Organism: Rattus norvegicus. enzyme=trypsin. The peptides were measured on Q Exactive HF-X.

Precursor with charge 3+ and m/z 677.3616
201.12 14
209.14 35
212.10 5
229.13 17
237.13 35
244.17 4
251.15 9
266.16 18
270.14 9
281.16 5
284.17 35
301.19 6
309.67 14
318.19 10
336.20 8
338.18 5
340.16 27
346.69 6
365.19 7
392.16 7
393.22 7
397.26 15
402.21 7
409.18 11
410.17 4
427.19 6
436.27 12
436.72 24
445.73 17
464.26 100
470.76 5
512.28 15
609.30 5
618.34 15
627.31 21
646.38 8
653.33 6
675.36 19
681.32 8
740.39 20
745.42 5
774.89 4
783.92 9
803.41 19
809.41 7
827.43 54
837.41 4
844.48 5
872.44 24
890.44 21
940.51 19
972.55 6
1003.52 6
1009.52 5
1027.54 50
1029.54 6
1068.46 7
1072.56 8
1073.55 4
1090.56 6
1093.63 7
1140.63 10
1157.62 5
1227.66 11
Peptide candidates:
1) HVVGAPGGQSLSLSLDDLHK (very strong, 99%)
Share of listed intensity explained: 82%; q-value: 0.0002; Protein: Sulfite oxidase, mitochondrial (Suox, Q07116); Protein's organism: Rattus norvegicus; Observed mass: 2029.063 Da; Order not fixed by the main ion series: H1-V2, H19-K20
Assigned peaks:
284.17	y2
397.26	y3
512.28	y4
627.31	y5
740.39	y6
827.43	y7
940.51	y8
470.76	y8²⁺
1027.54	y9
1140.63	y10
1227.66	y11
783.92	y15²⁺
237.13	b2
336.20	b3
393.22	b4
464.26	b5
281.16	b6²⁺
618.34	b7
309.67	b7²⁺
675.36	b8
338.18	b8²⁺
803.41	b9
402.21	b9²⁺
890.44	b10
445.73	b10²⁺
1003.52	b11
1090.56	b12
266.16	y2-H2O
609.30	y5-H2O
809.41	y7-H2O
1009.52	y9-H2O
774.89	y15-H2O²⁺
318.19	b3-H2O
872.44	b10-H2O
436.72	b10-H2O²⁺
1072.56	b12-H2O
1073.55	b12-NH3
209.14	a2
212.10	internal PGG
251.15	internal LH
340.16	internal PGGQ
427.19	internal PGGQS